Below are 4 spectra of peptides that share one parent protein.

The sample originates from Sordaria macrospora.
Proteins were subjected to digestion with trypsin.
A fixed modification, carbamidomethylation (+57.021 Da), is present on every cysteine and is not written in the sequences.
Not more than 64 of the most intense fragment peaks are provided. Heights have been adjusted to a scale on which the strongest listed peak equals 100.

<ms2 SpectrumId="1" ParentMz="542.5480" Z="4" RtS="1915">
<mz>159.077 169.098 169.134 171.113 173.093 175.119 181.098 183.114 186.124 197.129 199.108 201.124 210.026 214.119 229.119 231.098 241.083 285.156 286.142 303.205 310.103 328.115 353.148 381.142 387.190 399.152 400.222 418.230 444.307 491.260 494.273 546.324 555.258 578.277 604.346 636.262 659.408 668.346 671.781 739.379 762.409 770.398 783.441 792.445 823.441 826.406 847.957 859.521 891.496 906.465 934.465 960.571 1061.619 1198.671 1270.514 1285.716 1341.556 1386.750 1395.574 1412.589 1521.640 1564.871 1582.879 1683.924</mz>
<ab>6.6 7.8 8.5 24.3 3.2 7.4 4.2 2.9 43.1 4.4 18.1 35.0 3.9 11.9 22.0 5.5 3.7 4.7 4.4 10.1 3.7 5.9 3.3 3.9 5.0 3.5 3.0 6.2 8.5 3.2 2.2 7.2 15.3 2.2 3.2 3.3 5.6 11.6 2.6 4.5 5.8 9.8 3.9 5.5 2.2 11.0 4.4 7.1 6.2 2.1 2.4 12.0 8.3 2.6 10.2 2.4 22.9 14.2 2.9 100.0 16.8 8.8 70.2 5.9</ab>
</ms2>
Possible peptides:
  VEGTPTPVTSHTTSIIKN(deam)GVK, confident, 98%
Matched peaks: {"y(3)": 303.205, "y(4)": 418.230, "y(5)": 546.324, "y(6)": 659.408, "y(8)": 859.521, "y(9)": 960.571, "y(10)": 1061.619, "y(11)": 1198.671, "y(12)": 1285.716, "y(13)": 1386.750, "y(15)": 1582.879, "y(16)": 1683.924, "b(2)": 229.119, "b(3)": 286.142, "b(4)": 387.190, "y(4)-18": 400.222, "y(15)-18": 1564.871, "a(2)": 201.124}

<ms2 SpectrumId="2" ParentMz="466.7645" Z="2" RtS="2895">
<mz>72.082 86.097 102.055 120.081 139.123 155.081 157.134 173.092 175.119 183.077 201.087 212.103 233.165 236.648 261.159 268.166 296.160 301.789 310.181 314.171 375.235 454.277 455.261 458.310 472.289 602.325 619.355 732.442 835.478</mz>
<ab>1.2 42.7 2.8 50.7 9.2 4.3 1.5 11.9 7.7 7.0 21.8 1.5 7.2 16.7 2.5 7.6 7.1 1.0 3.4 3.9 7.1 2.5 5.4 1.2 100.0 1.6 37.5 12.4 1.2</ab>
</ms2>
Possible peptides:
  EAIFPSIR, confident, 99%
Matched peaks: {"y(1)": 175.119, "y(3)": 375.235, "y(4)": 472.289, "y(4)(2+)": 236.648, "y(5)": 619.355, "y(5)(2+)": 310.181, "y(6)": 732.442, "b(2)": 201.087, "b(3)": 314.171, "y(4)-18": 454.277, "y(4)-17": 455.261, "y(5)-17": 602.325, "b(2)-18": 183.077, "b(3)-18": 296.160, "a(1)": 102.055, "a(2)": 173.092, "internal IF-28": 233.165, "internal IF": 261.159, "Imm-L/I": 86.097, "Imm-F": 120.081}

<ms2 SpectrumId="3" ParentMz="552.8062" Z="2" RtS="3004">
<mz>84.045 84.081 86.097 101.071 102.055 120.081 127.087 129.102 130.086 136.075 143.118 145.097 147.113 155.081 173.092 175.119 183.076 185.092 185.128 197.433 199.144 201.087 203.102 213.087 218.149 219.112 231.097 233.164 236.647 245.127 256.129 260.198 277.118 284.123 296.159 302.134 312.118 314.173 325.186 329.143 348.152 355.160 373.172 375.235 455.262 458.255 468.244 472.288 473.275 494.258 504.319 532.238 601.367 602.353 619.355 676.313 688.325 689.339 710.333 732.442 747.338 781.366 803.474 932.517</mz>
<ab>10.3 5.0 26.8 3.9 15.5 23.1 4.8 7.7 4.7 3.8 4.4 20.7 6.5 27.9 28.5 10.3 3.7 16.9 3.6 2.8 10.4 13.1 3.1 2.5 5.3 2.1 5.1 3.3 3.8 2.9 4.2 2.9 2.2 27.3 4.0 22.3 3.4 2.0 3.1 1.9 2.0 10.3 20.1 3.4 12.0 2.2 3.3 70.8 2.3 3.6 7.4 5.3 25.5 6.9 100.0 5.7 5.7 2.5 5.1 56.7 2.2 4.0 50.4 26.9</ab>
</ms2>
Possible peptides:
  ATEAIFPSIR, confident, 99%
Matched peaks: {"y(1)": 175.119, "y(3)": 375.235, "y(4)": 472.288, "y(5)": 619.355, "y(6)": 732.442, "y(7)": 803.474, "y(8)": 932.517, "b(2)": 173.092, "b(3)": 302.134, "b(4)": 373.172, "y(4)-17": 455.262, "b(2)-18": 155.081, "b(3)-18": 284.123, "b(4)-18": 355.160, "b(5)-18": 468.244, "a(2)": 145.097, "internal EA-18": 183.076, "internal PS": 185.092, "internal AI": 185.128, "internal EA": 201.087, "internal TE-28": 203.102, "internal TE-18": 213.087, "internal TE": 231.097, "internal FP": 245.127, "internal EAI-18": 296.159, "internal EAI": 314.173, "Imm-E-18": 84.045, "Imm-L/I": 86.097, "Imm-E": 102.055, "Imm-F": 120.081}

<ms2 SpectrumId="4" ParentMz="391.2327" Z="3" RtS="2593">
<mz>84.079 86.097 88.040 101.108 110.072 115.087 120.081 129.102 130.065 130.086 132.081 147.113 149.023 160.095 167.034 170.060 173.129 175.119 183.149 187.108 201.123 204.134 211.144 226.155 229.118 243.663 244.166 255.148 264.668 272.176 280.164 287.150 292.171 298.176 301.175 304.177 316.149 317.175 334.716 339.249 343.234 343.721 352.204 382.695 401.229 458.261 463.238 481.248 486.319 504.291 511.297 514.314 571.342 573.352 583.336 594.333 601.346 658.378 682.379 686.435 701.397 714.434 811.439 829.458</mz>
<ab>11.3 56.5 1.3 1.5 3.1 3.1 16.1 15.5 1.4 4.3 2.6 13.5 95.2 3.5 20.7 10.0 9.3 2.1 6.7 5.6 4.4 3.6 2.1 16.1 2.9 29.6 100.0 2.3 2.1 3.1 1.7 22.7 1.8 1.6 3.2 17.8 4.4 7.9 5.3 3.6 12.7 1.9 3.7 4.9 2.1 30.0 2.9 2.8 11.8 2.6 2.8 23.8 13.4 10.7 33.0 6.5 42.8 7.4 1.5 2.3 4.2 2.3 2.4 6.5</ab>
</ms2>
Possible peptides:
  FRPLSLDVPK, confident, 99%
Matched peaks: {"y(1)": 147.113, "y(2)": 244.166, "y(3)": 343.234, "y(4)": 458.261, "y(5)": 571.342, "y(6)": 658.378, "b(2)": 304.177, "b(3)": 401.229, "b(4)": 514.314, "b(5)": 601.346, "b(5)(2+)": 301.175, "b(6)": 714.434, "b(7)": 829.458, "y(1)-18": 129.102, "y(1)-17": 130.086, "y(2)-18": 226.155, "b(2)-17": 287.150, "b(5)-18": 583.336, "b(5)-18(2+)": 292.171, "b(7)-18": 811.439, "b(9)-18(2+)": 504.291, "a(4)": 486.319, "a(5)": 573.352, "a(6)": 686.435, "internal LS-28": 173.129, "internal PL-28": 183.149, "internal LS": 201.123, "internal PL": 211.144, "internal LD": 229.118, "internal PLS-18": 280.164, "internal PLS": 298.176, "internal SLD": 316.149, "Imm-L/I": 86.097, "Imm-D": 88.040, "Imm-K": 101.108, "Imm-F": 120.081}

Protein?
Mannose-1-phosphate guanyltransferase (SMACR_06963, A0A8S8ZJ48).

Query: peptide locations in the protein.
FRPLSLDVPK (34-43), ATEAIFPSIR (204-213), EAIFPSIR (206-213), VEGTPTPVTSHTTSIIKNGVK (390-410).

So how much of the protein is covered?
Coverage: 41 of 450 residues, 9%.